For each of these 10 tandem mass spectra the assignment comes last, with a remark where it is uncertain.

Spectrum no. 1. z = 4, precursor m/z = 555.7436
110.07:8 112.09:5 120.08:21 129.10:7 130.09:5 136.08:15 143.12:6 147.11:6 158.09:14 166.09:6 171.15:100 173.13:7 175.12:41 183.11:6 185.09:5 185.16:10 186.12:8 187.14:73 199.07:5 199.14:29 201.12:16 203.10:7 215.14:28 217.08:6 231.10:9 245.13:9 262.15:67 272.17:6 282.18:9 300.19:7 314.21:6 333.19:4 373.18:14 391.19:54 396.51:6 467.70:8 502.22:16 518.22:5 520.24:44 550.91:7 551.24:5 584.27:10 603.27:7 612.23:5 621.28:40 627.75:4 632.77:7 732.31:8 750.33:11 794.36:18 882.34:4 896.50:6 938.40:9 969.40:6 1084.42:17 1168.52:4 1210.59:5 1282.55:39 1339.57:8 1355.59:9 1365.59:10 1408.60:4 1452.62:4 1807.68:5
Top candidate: VVTLVEDMLEDTSETEESR plus a calcium ion in place of two protons (+37.947 Da), site not determined
ID confidence: fairly high, 90%
Peaks accounted for: imm. R-NH3 at 112.09 | y1-NH3 at 158.09 | a2 at 171.15 | int VT-CO at 173.13 | y1 at 175.12 | int VT-H2O at 183.11 | int TL-CO at 187.14 | int DT-H2O at 199.07 | b2 at 199.14 | int VT at 201.12 | int ET-CO at 203.10 | int TL at 215.14 | int DT at 217.08 | int ET at 231.10 | y2-NH3 at 245.13 | y2 at 262.15 | b3-H2O at 282.18 | b3 at 300.19 | int VTL at 314.21 | y3-H2O at 373.18 | y3 at 391.19 | y4-H2O at 502.22 | y9-H2O++ at 518.22 | y4 at 520.24 | precursor-H2O++++ at 551.24 | y5-H2O at 603.27 | y5 at 621.28 | y6-H2O at 732.31 | y6 at 750.33 | b7 at 794.36 | y8 at 938.40 | b11 at 1282.55 | b12-H2O at 1365.59 | y12-H2O at 1408.60 | b13-H2O at 1452.62 | y15 at 1807.68

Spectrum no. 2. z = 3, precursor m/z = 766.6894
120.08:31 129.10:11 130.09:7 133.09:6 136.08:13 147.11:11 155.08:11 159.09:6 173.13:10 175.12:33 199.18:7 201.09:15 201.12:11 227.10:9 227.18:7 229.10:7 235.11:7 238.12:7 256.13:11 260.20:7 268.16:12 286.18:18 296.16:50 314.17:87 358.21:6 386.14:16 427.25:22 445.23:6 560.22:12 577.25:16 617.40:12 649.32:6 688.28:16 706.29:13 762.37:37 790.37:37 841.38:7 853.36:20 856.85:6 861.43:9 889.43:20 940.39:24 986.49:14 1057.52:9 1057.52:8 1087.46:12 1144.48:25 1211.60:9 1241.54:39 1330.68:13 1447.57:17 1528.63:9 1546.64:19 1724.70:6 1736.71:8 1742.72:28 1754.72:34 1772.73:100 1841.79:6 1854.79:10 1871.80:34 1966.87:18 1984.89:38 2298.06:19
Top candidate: AS(+79.97)ILVPEVPAPGFSFENC(+57.02)QR
ID confidence: medium, 65%
Alternatives: none of these - very low, 35%
Peaks accounted for: imm. F at 120.08 | y1 at 175.12 | int VPA at 268.16 | y4-NH3 at 560.22 | y4 at 577.25 | y5-H2O at 688.28 | y5 at 706.29 | b7 at 790.37 | y6 at 853.36 | b8 at 889.43 | y7 at 940.39 | b9 at 986.49 | b10 at 1057.52 | y8 at 1087.46 | y9 at 1144.48 | b12 at 1211.60 | y10 at 1241.54 | precursor at 2298.06

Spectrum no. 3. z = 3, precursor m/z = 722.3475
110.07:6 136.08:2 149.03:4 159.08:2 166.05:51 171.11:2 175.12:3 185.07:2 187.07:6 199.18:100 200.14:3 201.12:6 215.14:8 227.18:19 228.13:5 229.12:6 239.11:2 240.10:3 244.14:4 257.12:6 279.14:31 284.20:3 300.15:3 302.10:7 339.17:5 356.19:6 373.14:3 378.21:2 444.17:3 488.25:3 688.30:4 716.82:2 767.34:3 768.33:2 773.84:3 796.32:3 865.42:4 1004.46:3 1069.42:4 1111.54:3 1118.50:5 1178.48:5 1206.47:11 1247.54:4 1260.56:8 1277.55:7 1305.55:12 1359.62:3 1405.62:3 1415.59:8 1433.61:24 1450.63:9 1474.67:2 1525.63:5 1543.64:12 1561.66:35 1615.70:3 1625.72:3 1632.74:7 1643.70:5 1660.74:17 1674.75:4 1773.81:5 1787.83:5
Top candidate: LIGEDAANTHTGDHVQQVLM(+15.99)
ID confidence: medium, 80%
Alternatives: none of these - very low, 20%
Peaks accounted for: imm. H at 110.07 | int TG at 159.08 | y1 at 166.05 | int IG at 171.11 | int GE at 187.07 | a2 at 199.18 | int VQ-CO at 200.14 | y2-CH4SO at 215.14 | b2 at 227.18 | int VQ at 228.13 | int TH at 239.11 | int QQ at 257.12 | y2 at 279.14 | b3 at 284.20 | int IGE at 300.15 | int GED at 302.10 | int VQQ at 356.19 | int GEDA at 373.14 | y3 at 378.21 | y4-H2O at 488.25 | b14++ at 716.82 | b17 at 1787.83

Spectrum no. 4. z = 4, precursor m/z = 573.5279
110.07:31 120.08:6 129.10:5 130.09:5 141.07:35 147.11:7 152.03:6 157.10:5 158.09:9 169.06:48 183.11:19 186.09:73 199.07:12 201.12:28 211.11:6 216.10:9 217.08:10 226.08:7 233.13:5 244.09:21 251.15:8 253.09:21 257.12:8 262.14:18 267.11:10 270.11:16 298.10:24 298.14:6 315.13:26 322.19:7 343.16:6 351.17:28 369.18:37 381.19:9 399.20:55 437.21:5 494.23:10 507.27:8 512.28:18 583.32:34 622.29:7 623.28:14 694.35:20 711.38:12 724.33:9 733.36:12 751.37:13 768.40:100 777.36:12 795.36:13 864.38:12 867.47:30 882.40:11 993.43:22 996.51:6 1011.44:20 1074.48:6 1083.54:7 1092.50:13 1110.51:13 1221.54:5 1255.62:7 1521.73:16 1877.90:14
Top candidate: ANEVGDAIHETASEVGQAIHDK
ID confidence: medium, 75%
Alternatives: none of these - very low, 25%
Peaks accounted for: imm. H at 110.07 | y1-H2O at 129.10 | y1-NH3 at 130.09 | y1 at 147.11 | int VG at 157.10 | a2 at 158.09 | b2-NH3 at 169.06 | b2 at 186.09 | int SE-H2O at 199.07 | int NE-CO at 216.10 | int SE at 217.08 | int NE-H2O at 226.08 | int NE at 244.09 | int IH at 251.15 | int HD at 253.09 | int GQA at 257.12 | y2 at 262.14 | int HE at 267.11 | b3-NH3 at 298.10 | b3 at 315.13 | int AIH at 322.19 | int NEV at 343.16 | y3-H2O at 381.19 | y3 at 399.20 | int DAIH at 437.21 | y4 at 512.28 | y5 at 583.32 | y6-NH3 at 694.35 | y6 at 711.38 | y7-NH3 at 751.37 | y7 at 768.40 | y8 at 867.47 | y9 at 996.51 | y10 at 1083.54 | y12 at 1255.62 | y14 at 1521.73 | y18 at 1877.90

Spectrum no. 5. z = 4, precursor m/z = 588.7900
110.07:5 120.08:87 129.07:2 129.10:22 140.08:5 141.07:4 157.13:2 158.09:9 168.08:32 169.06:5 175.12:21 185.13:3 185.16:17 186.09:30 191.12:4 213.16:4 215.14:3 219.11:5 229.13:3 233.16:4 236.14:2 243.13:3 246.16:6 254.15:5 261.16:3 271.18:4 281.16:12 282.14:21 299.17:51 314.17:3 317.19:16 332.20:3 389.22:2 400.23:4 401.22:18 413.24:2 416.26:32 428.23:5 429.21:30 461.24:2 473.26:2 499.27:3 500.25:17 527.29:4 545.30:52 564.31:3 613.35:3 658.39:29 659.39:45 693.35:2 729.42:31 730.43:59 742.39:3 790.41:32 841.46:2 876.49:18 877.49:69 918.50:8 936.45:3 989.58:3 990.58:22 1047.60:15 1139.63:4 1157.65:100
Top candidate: IVFTEHC(+57.02)FN(+0.98)DAVKPEEIFR
ID confidence: low, 45%
Alternatives: IVFTEHC(+57.02)FNDAVKPEEIFR with an M+1 precursor - very low, 10%; none of these - low, 45%
The extra dalton could be deamidation or an isotope peak.
Peaks accounted for for the first candidate: imm. H at 110.07 | imm. F at 120.08 | y1-NH3 at 158.09 | y1 at 175.12 | a2 at 185.16 | b2 at 213.16 | y4 at 564.31 | y5 at 693.35 | y6 at 790.41 | y7 at 918.50

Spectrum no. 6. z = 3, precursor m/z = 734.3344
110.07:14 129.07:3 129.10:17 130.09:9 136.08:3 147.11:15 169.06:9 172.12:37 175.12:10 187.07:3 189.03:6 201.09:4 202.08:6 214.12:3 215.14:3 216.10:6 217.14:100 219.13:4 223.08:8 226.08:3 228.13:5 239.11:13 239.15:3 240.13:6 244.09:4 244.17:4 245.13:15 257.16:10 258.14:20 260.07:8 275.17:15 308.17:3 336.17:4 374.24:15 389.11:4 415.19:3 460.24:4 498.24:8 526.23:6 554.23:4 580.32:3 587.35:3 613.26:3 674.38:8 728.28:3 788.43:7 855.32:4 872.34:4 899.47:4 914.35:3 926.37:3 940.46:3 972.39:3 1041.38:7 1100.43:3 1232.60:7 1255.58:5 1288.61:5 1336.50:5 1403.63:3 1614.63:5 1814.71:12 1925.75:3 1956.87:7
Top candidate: MITNNSHN(+0.98)GEADQNSNVVQK
ID confidence: medium, 80%
Alternatives: none of these - very low, 20%
Peaks accounted for: imm. H at 110.07 | y1-H2O at 129.10 | y1-NH3 at 130.09 | y1 at 147.11 | int GE-H2O at 169.06 | int GE at 187.07 | int EA at 201.09 | int NS at 202.08 | int NV at 214.12 | int IT at 215.14 | int TN at 216.10 | a2 at 217.14 | int VQ at 228.13 | int DQ at 244.09 | b2 at 245.13 | y2-H2O at 257.16 | y2-NH3 at 258.14 | y2 at 275.17 | y3 at 374.24 | int NSNV at 415.19 | y5 at 587.35 | y6 at 674.38 | y7 at 788.43 | y8-NH3 at 899.47 | y12 at 1288.61 | y13 at 1403.63 | y18 at 1956.87

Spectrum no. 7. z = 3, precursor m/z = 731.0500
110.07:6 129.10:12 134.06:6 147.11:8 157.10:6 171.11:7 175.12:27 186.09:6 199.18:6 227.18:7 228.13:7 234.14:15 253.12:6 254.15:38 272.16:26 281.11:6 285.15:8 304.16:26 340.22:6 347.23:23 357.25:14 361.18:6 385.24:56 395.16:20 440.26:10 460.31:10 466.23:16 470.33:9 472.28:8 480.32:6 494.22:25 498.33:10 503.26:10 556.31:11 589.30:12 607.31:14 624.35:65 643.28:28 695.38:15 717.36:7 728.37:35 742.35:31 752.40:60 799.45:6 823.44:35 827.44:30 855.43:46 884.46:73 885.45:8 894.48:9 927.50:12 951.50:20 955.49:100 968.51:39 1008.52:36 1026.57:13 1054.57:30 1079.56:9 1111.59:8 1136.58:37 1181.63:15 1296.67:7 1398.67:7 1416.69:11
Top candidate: RGTSTPGAVGAVGAGGAAGAPSPAPR with an M+1 precursor
ID confidence: high, 99%
Calculated monoisotopic mass: 2189.1301 Da
Peaks accounted for: int VG-CO at 129.10 | int VG at 157.10 | int AV at 171.11 | y1 at 175.12 | int GAG at 186.09 | int GAV at 228.13 | y6-NH3++ at 304.16 | y4 at 440.26 | b5 at 503.26 | y6 at 624.35 | y7 at 695.38 | b8 at 728.37 | y8 at 752.40 | a9 at 799.45 | y9 at 823.44 | b9 at 827.44 | b10 at 884.46 | y10 at 894.48 | a11 at 927.50 | y11 at 951.50 | b11 at 955.49 | y12 at 1008.52 | a12 at 1026.57 | b12 at 1054.57 | y13 at 1079.56 | b13 at 1111.59 | y14 at 1136.58 | b16 at 1296.67

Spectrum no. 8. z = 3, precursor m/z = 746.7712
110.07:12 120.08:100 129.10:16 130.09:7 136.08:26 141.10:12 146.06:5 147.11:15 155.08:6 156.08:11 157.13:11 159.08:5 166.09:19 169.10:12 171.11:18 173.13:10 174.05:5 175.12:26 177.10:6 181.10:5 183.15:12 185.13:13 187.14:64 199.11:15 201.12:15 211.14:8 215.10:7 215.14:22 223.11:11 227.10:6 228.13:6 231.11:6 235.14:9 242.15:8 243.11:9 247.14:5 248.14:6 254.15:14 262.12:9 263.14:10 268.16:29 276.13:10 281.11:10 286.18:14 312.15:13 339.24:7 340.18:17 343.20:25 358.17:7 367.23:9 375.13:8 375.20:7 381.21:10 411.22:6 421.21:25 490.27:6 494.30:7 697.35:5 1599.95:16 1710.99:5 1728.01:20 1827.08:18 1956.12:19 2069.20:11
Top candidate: APLEVQSVVLNSIAALTVTRR with an M+1 precursor
ID confidence: medium, 80%
Alternatives: none of these - very low, 20%
Peaks accounted for: a2 at 141.10 | b2 at 169.10 | y1 at 175.12 | b4 at 411.22 | y15 at 1599.95 | y16-NH3 at 1710.99 | y16 at 1728.01 | y17 at 1827.08 | y18 at 1956.12 | y19 at 2069.20

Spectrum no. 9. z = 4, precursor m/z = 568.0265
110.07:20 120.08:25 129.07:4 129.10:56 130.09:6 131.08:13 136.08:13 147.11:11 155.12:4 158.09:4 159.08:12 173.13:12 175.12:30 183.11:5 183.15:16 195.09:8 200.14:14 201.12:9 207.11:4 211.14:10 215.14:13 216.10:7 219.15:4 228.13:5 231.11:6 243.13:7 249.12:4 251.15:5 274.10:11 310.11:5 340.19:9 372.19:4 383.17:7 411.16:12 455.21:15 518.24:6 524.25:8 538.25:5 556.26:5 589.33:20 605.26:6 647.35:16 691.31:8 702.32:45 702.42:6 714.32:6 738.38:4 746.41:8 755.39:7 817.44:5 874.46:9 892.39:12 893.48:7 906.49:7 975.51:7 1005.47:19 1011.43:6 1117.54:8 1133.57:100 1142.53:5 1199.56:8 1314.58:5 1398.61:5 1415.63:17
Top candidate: AKPLEDTVTDGHLW(+3.99)PSNNDR
ID confidence: fairly high, 90%
Calculated monoisotopic mass: 2268.0771 Da | Precursor mass error: -0.1 ppm
Peaks accounted for: imm. H at 110.07 | y1-NH3 at 158.09 | y1 at 175.12 | b2-NH3 at 183.11 | b2 at 200.14 | int TDG at 274.10 | int DGH at 310.11 | int PLE at 340.19 | int TDGH at 411.16 | int PLED at 455.21 | y4 at 518.24 | int PLEDT at 556.26 | y5 at 605.26 | y6 at 702.32 | b7 at 755.39 | y7 at 892.39 | y8 at 1005.47 | y9 at 1142.53 | y10 at 1199.56 | y11 at 1314.58 | y12-NH3 at 1398.61 | y12 at 1415.63

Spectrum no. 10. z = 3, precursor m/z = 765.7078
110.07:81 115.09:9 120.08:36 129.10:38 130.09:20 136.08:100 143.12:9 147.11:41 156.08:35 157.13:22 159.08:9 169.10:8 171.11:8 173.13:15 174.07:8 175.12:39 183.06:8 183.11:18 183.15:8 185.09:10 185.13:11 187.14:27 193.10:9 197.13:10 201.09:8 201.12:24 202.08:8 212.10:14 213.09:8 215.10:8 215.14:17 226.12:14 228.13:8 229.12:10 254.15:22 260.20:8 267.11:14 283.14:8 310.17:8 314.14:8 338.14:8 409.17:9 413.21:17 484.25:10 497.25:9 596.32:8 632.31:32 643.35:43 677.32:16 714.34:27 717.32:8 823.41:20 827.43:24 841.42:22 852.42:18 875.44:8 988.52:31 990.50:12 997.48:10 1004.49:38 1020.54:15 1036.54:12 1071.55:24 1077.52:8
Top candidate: VM(+15.99)IHVSSAYVNSYLTEAHEK with an M+1 precursor
ID confidence: fairly high, 90%
Calculated monoisotopic mass: 2293.1049 Da
Peaks accounted for: imm. H at 110.07 | y1-H2O at 129.10 | y1-NH3 at 130.09 | imm. Y at 136.08 | y1 at 147.11 | b2-CH4SO at 183.11 | int SSAY at 409.17 | y3 at 413.21 | y4 at 484.25 | b4 at 497.25 | b5 at 596.32 | y6 at 714.34 | b8-H2O at 823.41 | y7 at 827.43 | b8 at 841.42 | b9 at 1004.49 | y9 at 1077.52

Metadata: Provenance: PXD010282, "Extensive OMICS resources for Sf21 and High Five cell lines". The study covers Spodoptera frugiperda and Trichoplusia ni. The proteins underwent trypsin digestion. These are deconvoluted peaks, so an ion of higher charge, the precursor included, can appear at its 1+ m/z.